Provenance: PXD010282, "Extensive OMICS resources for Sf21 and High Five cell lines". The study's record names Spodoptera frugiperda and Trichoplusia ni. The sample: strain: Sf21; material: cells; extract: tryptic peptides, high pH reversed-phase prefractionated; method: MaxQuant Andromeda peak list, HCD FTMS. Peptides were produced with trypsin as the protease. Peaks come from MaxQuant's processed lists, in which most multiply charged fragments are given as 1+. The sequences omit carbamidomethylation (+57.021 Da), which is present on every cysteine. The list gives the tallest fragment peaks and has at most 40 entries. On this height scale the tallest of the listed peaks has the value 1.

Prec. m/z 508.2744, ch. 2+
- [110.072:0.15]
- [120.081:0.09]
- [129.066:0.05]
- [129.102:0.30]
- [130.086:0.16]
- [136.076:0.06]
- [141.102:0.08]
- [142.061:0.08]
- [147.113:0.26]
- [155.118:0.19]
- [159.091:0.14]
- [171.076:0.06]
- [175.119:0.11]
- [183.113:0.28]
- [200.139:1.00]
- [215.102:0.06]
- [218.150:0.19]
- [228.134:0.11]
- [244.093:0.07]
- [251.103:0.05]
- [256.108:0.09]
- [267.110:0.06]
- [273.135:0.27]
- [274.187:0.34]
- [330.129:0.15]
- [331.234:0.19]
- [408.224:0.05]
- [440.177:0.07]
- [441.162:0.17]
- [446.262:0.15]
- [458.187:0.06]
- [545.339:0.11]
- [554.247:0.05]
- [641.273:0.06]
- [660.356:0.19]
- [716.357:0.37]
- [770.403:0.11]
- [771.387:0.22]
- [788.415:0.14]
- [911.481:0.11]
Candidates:
* NLQDVDLAK - confident, 99%
Mods: none
Calculated monoisotopic mass: 1014.5346 Da
Intensity explained: 52%
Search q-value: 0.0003
Precursor neutral mass: 1014.534 Da
Labelled peaks: 129.102: y1-H2O; 130.086: y1-NH3; 147.113: y1; 200.139: a2; 215.102: DV internal; 218.150: y2; 228.134: b2; 244.093: QD internal; 330.129: DVD internal; 331.234: y3; 446.262: y4; 458.187: QDVD internal; 660.356: y6; 770.403: y7-H2O; 771.387: y7-NH3; 788.415: y7